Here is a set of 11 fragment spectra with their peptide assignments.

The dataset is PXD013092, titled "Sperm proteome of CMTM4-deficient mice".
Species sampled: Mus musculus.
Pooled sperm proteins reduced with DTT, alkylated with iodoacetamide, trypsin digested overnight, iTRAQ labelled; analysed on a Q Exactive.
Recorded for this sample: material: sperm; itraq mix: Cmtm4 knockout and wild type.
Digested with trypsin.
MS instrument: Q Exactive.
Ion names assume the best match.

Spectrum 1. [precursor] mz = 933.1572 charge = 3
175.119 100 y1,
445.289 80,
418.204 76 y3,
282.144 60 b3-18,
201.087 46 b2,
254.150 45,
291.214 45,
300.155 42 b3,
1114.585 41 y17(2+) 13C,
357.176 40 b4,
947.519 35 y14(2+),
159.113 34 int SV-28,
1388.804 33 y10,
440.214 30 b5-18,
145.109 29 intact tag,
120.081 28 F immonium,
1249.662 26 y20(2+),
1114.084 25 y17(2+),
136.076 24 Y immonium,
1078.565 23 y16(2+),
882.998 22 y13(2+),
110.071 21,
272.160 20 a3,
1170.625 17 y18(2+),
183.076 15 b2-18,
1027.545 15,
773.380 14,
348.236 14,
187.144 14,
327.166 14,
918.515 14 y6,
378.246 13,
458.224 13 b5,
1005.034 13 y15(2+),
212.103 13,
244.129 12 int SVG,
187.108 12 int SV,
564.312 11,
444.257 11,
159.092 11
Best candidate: [Acetyl]-ASVGTLAFDEYGRPFLIIK[iTRAQ4plex]DQDR
Chance of being right: 99%
Modifications: acetylation on the N-terminus and an iTRAQ 4-plex tag on K19 | Bond coverage: 13 of 22 | Neutral mass: 2796.450 Da

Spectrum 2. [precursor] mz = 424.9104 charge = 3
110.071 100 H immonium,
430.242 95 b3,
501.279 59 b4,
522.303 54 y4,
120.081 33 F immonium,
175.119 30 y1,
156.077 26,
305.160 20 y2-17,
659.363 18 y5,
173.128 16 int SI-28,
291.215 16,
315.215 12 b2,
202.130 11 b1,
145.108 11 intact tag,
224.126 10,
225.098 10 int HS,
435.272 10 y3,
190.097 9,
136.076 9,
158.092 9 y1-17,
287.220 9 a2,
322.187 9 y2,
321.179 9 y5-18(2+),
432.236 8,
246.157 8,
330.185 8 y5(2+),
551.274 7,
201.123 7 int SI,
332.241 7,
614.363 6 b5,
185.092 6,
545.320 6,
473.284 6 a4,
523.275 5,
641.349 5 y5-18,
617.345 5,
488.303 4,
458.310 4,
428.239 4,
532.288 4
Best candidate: [iTRAQ4plex]-GIDAIHSIFR
Chance of being right: 99%
Modifications: an iTRAQ 4-plex tag on the N-terminus | Bond coverage: 9 of 9 | Neutral mass: 1271.709 Da

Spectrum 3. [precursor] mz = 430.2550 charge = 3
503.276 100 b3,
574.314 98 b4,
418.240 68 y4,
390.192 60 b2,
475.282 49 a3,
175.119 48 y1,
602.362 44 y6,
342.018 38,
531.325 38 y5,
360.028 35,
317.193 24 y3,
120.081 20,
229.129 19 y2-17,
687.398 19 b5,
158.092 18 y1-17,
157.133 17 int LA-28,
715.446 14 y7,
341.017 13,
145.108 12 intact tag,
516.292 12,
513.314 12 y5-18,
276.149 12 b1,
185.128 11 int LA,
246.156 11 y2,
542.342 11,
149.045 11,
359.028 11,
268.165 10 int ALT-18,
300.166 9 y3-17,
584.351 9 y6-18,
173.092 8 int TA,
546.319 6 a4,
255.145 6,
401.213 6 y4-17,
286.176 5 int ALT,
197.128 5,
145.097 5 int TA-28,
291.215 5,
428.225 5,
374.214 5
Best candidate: [iTRAQ4plex]-MNLAIALTAAR
Chance of being right: 99%
Modifications: an iTRAQ 4-plex tag on the N-terminus | Bond coverage: 10 of 10 | Neutral mass: 1287.743 Da

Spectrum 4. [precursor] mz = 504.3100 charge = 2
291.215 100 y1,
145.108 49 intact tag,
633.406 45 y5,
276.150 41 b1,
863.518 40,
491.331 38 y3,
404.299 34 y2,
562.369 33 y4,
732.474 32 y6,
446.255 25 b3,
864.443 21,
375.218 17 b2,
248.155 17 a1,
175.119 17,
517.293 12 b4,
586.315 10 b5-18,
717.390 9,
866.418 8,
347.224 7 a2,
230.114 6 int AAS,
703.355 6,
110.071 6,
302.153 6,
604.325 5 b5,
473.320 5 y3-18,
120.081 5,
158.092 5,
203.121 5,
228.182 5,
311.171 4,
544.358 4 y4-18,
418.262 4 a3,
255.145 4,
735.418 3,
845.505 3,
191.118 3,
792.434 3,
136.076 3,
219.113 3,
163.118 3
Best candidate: [iTRAQ4plex]-MVAASIK[iTRAQ4plex]
Chance of being right: 99%
Modifications: an iTRAQ 4-plex tag on the N-terminus and an iTRAQ 4-plex tag on K7 | Bond coverage: 6 of 6 | Neutral mass: 1006.605 Da

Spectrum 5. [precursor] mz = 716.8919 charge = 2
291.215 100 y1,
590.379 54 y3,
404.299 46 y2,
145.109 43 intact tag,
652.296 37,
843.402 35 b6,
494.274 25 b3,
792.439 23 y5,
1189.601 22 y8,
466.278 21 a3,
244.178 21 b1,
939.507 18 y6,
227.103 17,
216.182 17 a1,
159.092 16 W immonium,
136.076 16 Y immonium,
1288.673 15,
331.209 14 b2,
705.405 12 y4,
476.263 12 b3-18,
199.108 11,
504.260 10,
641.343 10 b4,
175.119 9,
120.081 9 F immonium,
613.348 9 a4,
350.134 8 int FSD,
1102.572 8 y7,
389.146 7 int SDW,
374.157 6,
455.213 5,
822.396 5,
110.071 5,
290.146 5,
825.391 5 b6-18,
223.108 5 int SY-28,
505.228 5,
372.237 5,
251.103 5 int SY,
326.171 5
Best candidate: [iTRAQ4plex]-VSYFSDWIK[iTRAQ4plex]
Chance of being right: 99%
Modifications: an iTRAQ 4-plex tag on the N-terminus and an iTRAQ 4-plex tag on K9 | Bond coverage: 8 of 8 | Neutral mass: 1431.769 Da

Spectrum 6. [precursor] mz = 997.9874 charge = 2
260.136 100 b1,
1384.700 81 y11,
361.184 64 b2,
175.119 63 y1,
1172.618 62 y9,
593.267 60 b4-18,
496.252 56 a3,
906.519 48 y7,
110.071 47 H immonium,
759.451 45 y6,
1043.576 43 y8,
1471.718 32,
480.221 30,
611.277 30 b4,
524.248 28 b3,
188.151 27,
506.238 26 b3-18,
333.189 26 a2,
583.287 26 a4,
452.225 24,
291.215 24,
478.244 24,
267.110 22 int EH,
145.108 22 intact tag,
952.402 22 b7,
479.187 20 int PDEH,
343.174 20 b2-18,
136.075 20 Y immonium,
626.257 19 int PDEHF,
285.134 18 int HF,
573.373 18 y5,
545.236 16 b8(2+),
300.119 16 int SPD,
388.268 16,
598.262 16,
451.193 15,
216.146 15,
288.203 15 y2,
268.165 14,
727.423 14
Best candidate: [iTRAQ4plex]-DTYSPDEHFWATLIR
Chance of being right: 99%
Modifications: an iTRAQ 4-plex tag on the N-terminus | Bond coverage: 11 of 14 | Neutral mass: 1993.960 Da

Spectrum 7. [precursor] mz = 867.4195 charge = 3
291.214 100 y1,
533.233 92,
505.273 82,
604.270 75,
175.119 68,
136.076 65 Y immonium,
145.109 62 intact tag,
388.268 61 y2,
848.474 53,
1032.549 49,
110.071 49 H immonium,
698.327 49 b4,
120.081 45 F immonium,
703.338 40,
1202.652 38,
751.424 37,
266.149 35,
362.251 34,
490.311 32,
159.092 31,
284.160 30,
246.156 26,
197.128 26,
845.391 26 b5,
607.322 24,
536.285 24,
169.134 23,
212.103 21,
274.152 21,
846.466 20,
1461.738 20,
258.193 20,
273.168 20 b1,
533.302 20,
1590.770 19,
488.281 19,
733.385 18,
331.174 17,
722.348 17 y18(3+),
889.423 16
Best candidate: [iTRAQ4plex]-QYFDFLSAYGAVSQGHC[Carbamidomethyl]HPK[iTRAQ4plex]
Chance of being right: 90%
Modifications: an iTRAQ 4-plex tag on the N-terminus, carbamidomethylation on C17 and an iTRAQ 4-plex tag on K20 | Bond coverage: 6 of 19 | Neutral mass: 2599.237 Da

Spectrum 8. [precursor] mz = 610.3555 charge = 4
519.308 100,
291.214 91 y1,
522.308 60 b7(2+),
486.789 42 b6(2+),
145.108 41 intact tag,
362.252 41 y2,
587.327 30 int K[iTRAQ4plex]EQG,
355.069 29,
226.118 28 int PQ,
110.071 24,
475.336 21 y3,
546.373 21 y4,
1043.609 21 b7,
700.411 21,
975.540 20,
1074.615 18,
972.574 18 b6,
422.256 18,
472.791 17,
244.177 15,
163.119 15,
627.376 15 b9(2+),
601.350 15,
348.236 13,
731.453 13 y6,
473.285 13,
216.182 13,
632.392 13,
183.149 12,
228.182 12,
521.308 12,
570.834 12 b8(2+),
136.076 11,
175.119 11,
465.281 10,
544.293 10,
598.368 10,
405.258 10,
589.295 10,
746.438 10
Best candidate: [iTRAQ4plex]-LK[iTRAQ4plex]EQGQAPITPQQGQALAK[iTRAQ4plex]
Chance of being right: 99%
Modifications: an iTRAQ 4-plex tag on the N-terminus, an iTRAQ 4-plex tag on K2 and an iTRAQ 4-plex tag on K19 | Bond coverage: 9 of 18 | Neutral mass: 2437.393 Da

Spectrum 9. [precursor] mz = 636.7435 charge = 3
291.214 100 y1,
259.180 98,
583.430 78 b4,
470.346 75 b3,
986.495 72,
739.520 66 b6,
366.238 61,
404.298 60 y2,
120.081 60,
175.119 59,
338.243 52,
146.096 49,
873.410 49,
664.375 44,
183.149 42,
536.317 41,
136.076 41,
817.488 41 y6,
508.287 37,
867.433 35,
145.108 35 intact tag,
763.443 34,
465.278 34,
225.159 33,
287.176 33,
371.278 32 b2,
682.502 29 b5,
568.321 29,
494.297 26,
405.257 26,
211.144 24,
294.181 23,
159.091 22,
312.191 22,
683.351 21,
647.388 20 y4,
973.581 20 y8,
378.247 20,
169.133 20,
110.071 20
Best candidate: [iTRAQ4plex]-LIVLVGPVGVGLNELK[iTRAQ4plex]
Chance of being right: 99%
Modifications: an iTRAQ 4-plex tag on the N-terminus and an iTRAQ 4-plex tag on K16 | Bond coverage: 10 of 15 | Neutral mass: 1907.209 Da

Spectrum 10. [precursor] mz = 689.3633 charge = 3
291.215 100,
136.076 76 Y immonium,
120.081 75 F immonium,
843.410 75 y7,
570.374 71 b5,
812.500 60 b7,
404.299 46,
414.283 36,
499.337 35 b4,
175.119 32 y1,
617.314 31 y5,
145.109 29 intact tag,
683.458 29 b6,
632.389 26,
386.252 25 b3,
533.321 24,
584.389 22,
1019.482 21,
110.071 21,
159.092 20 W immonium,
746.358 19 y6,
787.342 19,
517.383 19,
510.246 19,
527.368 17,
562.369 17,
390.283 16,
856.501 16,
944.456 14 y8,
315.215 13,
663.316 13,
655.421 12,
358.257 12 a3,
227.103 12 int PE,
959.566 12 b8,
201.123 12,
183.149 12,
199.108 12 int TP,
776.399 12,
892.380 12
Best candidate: [iTRAQ4plex]-AGLLALEFYTPEAANWR
Chance of being right: 99%
Modifications: an iTRAQ 4-plex tag on the N-terminus | Bond coverage: 11 of 16 | Neutral mass: 2065.068 Da

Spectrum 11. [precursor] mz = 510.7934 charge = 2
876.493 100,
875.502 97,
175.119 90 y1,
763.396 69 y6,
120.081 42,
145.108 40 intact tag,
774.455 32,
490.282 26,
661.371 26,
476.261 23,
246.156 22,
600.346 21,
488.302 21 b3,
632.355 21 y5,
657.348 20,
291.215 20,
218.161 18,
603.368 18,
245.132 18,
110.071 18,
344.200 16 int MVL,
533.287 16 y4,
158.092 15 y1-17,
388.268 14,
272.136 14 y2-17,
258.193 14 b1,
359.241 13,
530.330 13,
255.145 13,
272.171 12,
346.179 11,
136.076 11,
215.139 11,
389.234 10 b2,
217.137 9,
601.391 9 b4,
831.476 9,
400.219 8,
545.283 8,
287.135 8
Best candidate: [iTRAQ4plex]-IMVLMNR
Chance of being right: 99%
Modifications: an iTRAQ 4-plex tag on the N-terminus | Bond coverage: 5 of 6 | Neutral mass: 1019.572 Da